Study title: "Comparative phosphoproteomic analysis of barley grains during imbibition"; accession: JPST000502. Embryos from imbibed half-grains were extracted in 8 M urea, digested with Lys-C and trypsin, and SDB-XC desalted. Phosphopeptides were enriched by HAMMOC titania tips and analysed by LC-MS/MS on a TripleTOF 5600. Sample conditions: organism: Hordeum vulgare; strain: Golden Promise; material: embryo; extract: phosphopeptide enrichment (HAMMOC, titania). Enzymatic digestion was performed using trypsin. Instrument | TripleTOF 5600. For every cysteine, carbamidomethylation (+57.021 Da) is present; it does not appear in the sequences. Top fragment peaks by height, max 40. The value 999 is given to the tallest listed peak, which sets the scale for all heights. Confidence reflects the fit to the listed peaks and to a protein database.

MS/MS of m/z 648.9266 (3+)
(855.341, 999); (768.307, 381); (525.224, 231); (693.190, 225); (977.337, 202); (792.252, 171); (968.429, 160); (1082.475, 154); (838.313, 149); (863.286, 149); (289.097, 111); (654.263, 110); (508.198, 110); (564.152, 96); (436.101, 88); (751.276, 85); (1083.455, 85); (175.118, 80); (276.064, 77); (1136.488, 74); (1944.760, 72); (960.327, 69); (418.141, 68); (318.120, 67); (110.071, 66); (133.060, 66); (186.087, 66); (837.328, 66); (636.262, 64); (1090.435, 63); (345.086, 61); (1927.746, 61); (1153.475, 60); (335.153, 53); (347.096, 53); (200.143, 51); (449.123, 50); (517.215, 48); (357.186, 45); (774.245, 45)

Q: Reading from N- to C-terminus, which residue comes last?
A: Arginine (R)

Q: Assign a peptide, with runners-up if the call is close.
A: DCCQEVANISNEW(+3.99)CR (prob. 0.90)

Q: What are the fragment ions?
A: 175.12 is y1 | 335.15 is y2 | 525.22 is y3 | 654.26 is y4 | 768.31 is y5 | 855.34 is y6 | 968.43 is y7 | 1082.48 is y8 | 276.06 is b2 | 436.10 is b3 | 564.15 is b4 | 693.19 is b5 | 792.25 is b6 | 863.29 is b7 | 977.34 is b8 | 1090.44 is b9 | 318.12 is y2-17 | 508.20 is y3-17 | 636.26 is y4-18 | 751.28 is y5-17 | 837.33 is y6-18 | 838.31 is y6-17 | 1136.49 is y9-17 | 774.25 is b6-18 | 960.33 is b8-17 | 1944.76 is prec | 186.09 is AN internal | 289.10 is CQ internal | 418.14 is CQE internal | 449.12 is CCQ internal